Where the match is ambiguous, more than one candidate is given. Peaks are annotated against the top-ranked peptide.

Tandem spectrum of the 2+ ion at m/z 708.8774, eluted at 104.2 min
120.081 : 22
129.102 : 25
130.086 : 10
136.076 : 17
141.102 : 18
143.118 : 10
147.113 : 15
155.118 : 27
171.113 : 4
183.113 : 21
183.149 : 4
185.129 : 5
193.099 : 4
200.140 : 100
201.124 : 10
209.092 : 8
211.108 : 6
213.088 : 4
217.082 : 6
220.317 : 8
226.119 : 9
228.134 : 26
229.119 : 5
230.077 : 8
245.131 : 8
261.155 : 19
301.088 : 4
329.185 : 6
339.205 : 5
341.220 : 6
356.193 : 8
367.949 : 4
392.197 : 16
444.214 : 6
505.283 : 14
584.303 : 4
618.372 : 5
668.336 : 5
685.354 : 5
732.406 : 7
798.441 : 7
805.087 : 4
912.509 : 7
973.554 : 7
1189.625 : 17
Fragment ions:
147.113 y1
261.155 y2
392.197 y3
505.283 y4
618.372 y5
732.406 y6
973.554 y8
1189.625 y10
228.134 b2
329.185 b3
444.214 b4
685.354 b6
129.102 y1-H2O
130.086 y1-NH3
211.108 b2-NH3
668.336 b6-NH3
200.140 a2
201.124 int. DL-CO
217.082 int. TD
229.119 int. DL
245.131 int. LM
341.220 int. NLL
356.193 int. LQN
Hits:
#1 NITDLQNLLMNK - very strong
Modifications: none
Chemical formula: C60H105N17O20S
Calculated monoisotopic mass: 1415.7442 Da
Precursor error: -2.8 ppm
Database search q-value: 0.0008
Precursor neutral mass: 1415.740 Da

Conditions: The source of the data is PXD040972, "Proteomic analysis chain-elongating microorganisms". Conditions of this sample: organism: Clostridium kluyveri-dominated enrichment culture; material: cell pellet; medium: mineral medium. The digesting enzyme was trypsin. Instrument: Q Exactive; fragmentation: HCD.